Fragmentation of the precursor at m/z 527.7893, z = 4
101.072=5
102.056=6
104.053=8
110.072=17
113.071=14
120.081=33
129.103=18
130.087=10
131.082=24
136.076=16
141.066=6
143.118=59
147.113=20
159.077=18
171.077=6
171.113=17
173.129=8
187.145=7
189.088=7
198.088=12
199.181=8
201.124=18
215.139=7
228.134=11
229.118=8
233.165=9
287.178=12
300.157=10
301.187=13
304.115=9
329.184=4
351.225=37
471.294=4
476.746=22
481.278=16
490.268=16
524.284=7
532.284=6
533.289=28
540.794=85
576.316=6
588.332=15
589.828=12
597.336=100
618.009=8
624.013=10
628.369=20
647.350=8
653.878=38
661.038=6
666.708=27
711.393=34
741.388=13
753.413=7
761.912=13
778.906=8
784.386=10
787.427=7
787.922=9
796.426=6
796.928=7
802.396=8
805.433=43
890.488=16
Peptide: GTGIGISTDILTYDIRERK
Est. probability: 99%
Chemical formula: C91H154N26O31 | Theoretical neutral mass: 2107.1273 Da | Precursor error: +0.4 ppm | Share of listed intensity explained: 70% | Cleavages seen: 11 of 18 | Source protein: Protein unc-13 homolog C (Unc13c, Q8K0T7) | Position in protein: 396-414 | Precursor neutral mass: 2107.128 Da | Order not fixed by the main ion series: G1-T2, G3-I4, G5-I6, Y13-D14, I15-R18
Ion assignments: 597.34 (y9++), 540.79 (y8++), 143.12 (int GI-CO), 805.43 (y13++), 653.88 (y10++), 351.23 (y5++), 711.39 (y11++), 131.08 (a2+), 147.11 (y1+), 159.08 (b2+), 129.10 (y1-H2O+), 201.12 (int IS), 171.11 (int GI), 136.08 (Imm-Y), 890.49 (y15++), 490.27 (y7++), 481.28 (b6-H2O+), 588.33 (y9-H2O++), 761.91 (y12++), 301.19 (a4+), 198.09 (b3-H2O+), 228.13 (int GIG), 784.39 (b9-H2O+), 130.09 (y1-NH3+), 304.12 (int STD), 173.13 (int IS-CO), 802.40 (b9+), 229.12 (int DI), 215.14 (int LT), 187.15 (int LT-CO), 796.93 (y13-H2O++ isotope), 189.09 (int ST), 796.43 (y13-H2O++), 141.07 (b2-H2O+), 532.28 (y8-NH3++), 171.08 (int ST-H2O), 102.06 (Imm-E), 329.18 (b4+)

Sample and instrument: The sample derives from Mus musculus. enzyme=trypsin. Acquired on Q Exactive HF with HCD.